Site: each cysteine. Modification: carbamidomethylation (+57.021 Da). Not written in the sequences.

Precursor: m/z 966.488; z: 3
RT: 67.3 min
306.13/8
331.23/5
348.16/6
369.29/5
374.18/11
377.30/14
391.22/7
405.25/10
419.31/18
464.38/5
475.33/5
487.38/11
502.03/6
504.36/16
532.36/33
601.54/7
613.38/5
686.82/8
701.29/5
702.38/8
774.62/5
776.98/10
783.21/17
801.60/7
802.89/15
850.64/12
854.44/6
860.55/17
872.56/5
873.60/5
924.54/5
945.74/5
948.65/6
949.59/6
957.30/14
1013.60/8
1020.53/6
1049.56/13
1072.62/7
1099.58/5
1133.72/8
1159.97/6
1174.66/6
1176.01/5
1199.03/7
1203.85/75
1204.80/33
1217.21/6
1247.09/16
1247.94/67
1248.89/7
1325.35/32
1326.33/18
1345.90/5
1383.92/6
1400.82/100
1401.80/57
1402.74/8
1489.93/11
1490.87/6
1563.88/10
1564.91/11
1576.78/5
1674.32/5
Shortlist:
1. TFGVSPIVALNVFPDDHDDEIDAVRR - confident, 99%
PTMs: none | Molecular formula: C128H197N35O42 | Intensity explained: 32% | Cleavages seen: 16 of 25 | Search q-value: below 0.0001 | Observed mass: 2896.442 Da
Identified fragments: 306.13 -> b3, 331.23 -> y2, 377.30 -> a4, 405.25 -> b4, 487.38 -> y8 2+, 613.38 -> y10 2+, 702.38 -> b7, 776.98 -> y13 2+, 801.60 -> b8, 802.89 -> y21 3+, 850.64 -> y14 2+, 854.44 -> b9-H2O, 872.56 -> b9, 957.30 -> y16 2+, 1013.60 -> y17 2+, 1020.53 -> b19 2+, 1099.58 -> b11, 1199.03 -> b22 2+, 1203.85 -> y21 2+, 1247.09 -> y22 2+, 1325.35 -> y24 2+, 1345.90 -> b13

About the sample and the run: The biological source of the sample is Cutibacterium granulosum DSM 20700. Protease used: trypsin. MS2 spectra: CID, acquired on Orbitrap Fusion Lumos. Fragment tolerance: 0.5 m/z.